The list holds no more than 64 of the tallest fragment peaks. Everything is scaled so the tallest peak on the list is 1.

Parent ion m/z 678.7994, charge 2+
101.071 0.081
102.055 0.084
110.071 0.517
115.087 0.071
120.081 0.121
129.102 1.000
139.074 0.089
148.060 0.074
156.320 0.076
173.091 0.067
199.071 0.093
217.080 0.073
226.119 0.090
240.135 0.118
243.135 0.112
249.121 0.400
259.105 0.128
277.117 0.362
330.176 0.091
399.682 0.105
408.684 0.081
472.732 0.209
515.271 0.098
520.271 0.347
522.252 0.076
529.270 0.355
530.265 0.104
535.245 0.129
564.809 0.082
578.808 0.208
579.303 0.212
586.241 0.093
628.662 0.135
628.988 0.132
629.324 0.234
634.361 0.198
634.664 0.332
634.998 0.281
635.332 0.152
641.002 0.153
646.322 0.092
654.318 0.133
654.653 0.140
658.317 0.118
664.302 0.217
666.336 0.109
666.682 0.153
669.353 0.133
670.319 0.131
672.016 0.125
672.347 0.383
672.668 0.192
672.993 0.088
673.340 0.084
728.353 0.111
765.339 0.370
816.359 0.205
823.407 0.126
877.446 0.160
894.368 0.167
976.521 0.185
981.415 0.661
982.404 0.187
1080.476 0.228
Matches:
#1 EFVSETESRGSE	0.99
Chemical formula: C55H85N15O25
Monoisotopic mass: 1355.5841 Da
Mass error: +0.1 ppm
Matched intensity: 25%
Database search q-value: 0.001
From protein: Fibrinogen alpha chain (FGA, P02671)
Protein positions: 539-550
Organism: Homo sapiens
Order taken from the database: E1-F2, S8-S11
Assignments:
  102.055 a1
  120.081 Imm-F
  148.060 y1
  217.080 y2-H2O
  249.121 a2
  259.105 b2-H2O
  277.117 b2
  535.245 y5
  664.302 y6
  765.339 y7
  894.368 y8
  981.415 y9
  1080.476 y10

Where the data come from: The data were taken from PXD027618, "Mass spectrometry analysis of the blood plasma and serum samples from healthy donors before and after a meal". Sampled organism(s): Homo sapiens. Recorded for this sample: material: blood serum; clinical group: healthy; extract: endogenous peptides (below 10 kDa ultrafiltrate, C18 desalted). The peptides went into the measurement without being digested by a protease. Run on Q Exactive HF.